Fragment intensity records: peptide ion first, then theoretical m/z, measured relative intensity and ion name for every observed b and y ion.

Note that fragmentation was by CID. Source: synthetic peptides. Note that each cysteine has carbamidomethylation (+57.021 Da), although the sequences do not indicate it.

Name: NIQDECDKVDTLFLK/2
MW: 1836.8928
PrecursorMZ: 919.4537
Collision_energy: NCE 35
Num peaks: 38
260.197 4 y_2
356.193 13 b_3
407.265 37 y_3
471.220 10 b_4
482.297 1 y_8^2
502.211 2 b_8^2
520.349 16 y_4
539.811 3 y_9^2
551.745 2 b_9^2
600.262 12 b_5
609.259 4 b_10^2
619.826 6 y_10^2
621.397 100 y_5
659.783 17 b_11^2
684.347 21 y_11^2
716.325 12 b_12^2
736.424 54 y_6
741.861 21 y_12^2
760.293 4 b_6
789.859 12 b_13^2
805.890 77 y_13^2
835.492 41 y_7
846.401 10 b_14^2
862.432 40 y_14^2
875.320 34 b_7
963.587 72 y_8
1003.415 9 b_8
1078.614 26 y_9
1102.483 28 b_9
1217.510 88 b_10
1238.645 40 y_10
1318.558 12 b_11
1367.688 37 y_11
1431.642 24 b_12
1482.714 43 y_12
1578.710 22 b_13
1610.773 12 y_13
1691.795 11 b_14

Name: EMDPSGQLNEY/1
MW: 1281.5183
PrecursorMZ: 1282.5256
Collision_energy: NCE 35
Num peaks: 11
538.251 2 y_4
617.224 1 b_6
666.309 4 y_5
723.331 7 y_6
745.282 29 b_7
810.363 2 y_7
858.366 46 b_8
907.416 100 y_8
972.409 26 b_9
1022.443 38 y_9
1101.452 86 b_10

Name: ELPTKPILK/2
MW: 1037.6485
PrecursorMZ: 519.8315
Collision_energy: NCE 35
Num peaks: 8
243.134 3 b_2
390.237 7 b_7^2
398.768 100 y_7^2
455.310 12 y_8^2
470.334 4 y_4
598.429 3 y_5
699.476 3 y_6
796.529 22 y_7

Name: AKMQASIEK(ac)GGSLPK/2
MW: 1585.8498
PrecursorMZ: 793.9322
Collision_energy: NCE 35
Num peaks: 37
244.166 20 y_2
331.180 15 b_3
357.250 6 y_3
364.719 1 y_7^2
365.699 3 b_7^2
430.221 3 b_8^2
444.282 4 y_4
459.238 6 b_4
501.303 10 y_5
529.298 2 y_10^2
530.276 10 b_5
543.784 1 b_10^2
558.325 38 y_6
564.817 6 y_11^2
572.295 2 b_11^2
615.811 9 b_12^2
617.308 8 b_6
628.846 7 y_12^2
672.353 4 b_13^2
694.366 17 y_13^2
720.879 2 b_14^2
728.430 48 y_7
730.392 31 b_7
758.414 17 y_14^2
857.473 69 y_8
859.434 16 b_8
970.557 42 y_9
1029.540 24 b_9
1057.589 100 y_10
1086.561 7 b_10
1128.626 71 y_11
1143.583 7 b_11
1230.615 11 b_12
1256.684 41 y_12
1343.699 70 b_13
1387.725 53 y_13
1440.752 2 b_14

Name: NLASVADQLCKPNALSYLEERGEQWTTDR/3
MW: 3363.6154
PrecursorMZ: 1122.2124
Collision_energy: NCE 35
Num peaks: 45
468.215 2 y_7^2
574.776 3 y_9^2
639.297 8 y_10^2
671.336 2 b_7
678.321 2 y_5
703.818 3 y_11^2
741.872 1 b_14^2
760.360 2 y_12^2
798.414 1 b_15^2
799.394 2 b_8
806.379 9 y_6
841.930 3 b_16^2
885.408 8 y_14^2
912.479 5 b_9
923.462 1 b_17^2
935.422 2 y_7
941.950 4 y_15^2
977.469 6 y_16^2
992.443 7 y_8
1034.490 4 y_17^2
1044.525 2 b_19^2
1072.509 4 b_10
1083.016 100 y_18^2
1147.064 26 y_19^2
1148.544 10 y_9
1187.097 3 b_21^2
1200.604 4 b_11
1227.079 51 y_20^2
1277.587 3 y_10
1280.129 8 b_23^2
1283.621 33 y_21^2
1297.657 2 b_12
1344.158 2 b_24^2
1347.651 38 y_22^2
1405.164 34 y_23^2
1406.630 31 y_11
1411.700 2 b_13
1437.198 2 b_25^2
1440.683 59 y_24^2
1482.737 6 b_14
1487.722 2 b_26^2
1490.217 6 y_25^2
1533.733 25 y_26^2
1569.251 18 y_27^2
1595.821 27 b_15

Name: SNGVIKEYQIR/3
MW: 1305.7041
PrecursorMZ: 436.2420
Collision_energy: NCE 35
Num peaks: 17
175.119 2 y_1
202.082 17 b_2
259.104 4 b_3
288.203 8 y_2
290.166 5 y_4^2
358.172 7 b_4
364.701 2 b_7^2
416.262 15 y_3
418.735 74 y_6^2
446.232 1 b_8^2
471.256 2 b_5
475.277 100 y_7^2
524.811 22 y_8^2
553.322 90 y_9^2
579.325 5 y_4
610.343 6 y_10^2
708.367 4 y_5

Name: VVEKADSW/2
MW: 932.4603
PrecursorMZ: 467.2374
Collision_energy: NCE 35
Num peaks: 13
199.144 29 b_2
205.097 8 y_1
292.129 5 y_2
328.187 3 b_3
407.156 1 y_3
417.703 8 y_7^2
456.282 2 b_4
527.319 1 b_5
606.288 9 y_5
642.346 6 b_6
729.378 13 b_7
735.331 100 y_6
834.399 6 y_7

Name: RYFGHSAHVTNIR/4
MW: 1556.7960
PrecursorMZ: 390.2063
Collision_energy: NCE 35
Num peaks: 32
175.119 8 y_1
252.150 4 y_4^2
288.203 8 y_2
301.685 20 y_5^2
319.488 24 b_8^3
320.172 12 b_2
331.164 27 b_5^2
345.521 21 y_9^3
352.510 11 b_9^3
364.528 4 y_10^3
370.214 16 y_6^2
374.680 12 b_6^2
402.246 48 y_3
405.733 8 y_7^2
410.198 2 b_7^2
413.551 1 y_11^3
424.207 2 b_11^3
449.249 48 y_8^2
461.902 2 b_12^3
467.240 6 b_3
467.906 5 y_12^3
478.728 100 b_8^2
503.294 95 y_4
517.778 9 y_9^2
524.262 29 b_4
528.262 9 b_9^2
546.289 6 y_10^2
602.362 11 y_5
619.823 2 y_11^2
635.807 2 b_11^2
661.320 1 b_5
819.390 12 b_7

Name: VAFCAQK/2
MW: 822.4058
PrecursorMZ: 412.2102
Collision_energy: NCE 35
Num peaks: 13
147.113 2 y_1
171.113 26 b_2
275.171 1 y_2
318.181 3 b_3
327.157 19 y_5^2
346.208 3 y_3
362.676 2 y_6^2
478.212 2 b_4
506.239 10 y_4
549.249 1 b_5
653.308 100 y_5
677.308 7 b_6
724.345 15 y_6

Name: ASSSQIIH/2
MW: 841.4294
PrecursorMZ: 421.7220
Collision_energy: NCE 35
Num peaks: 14
156.077 9 y_1
159.076 28 b_2
269.161 12 y_2
333.140 3 b_4
342.687 34 y_6^2
382.245 22 y_3
386.203 22 y_7^2
461.199 6 b_5
510.303 19 y_4
574.283 6 b_6
597.336 25 y_5
684.367 100 y_6
687.367 6 b_7
771.400 3 y_7

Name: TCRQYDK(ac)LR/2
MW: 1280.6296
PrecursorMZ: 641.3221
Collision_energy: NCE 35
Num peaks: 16
262.086 2 b_2
288.203 3 y_2
418.187 6 b_3
458.309 100 y_3
497.724 1 b_7^2
510.783 4 y_7^2
546.245 5 b_4
554.266 2 b_8^2
573.336 13 y_4
590.798 4 y_8^2
709.309 3 b_5
736.399 8 y_5
824.336 97 b_6
864.457 15 y_6
994.441 8 b_7
1107.525 12 b_8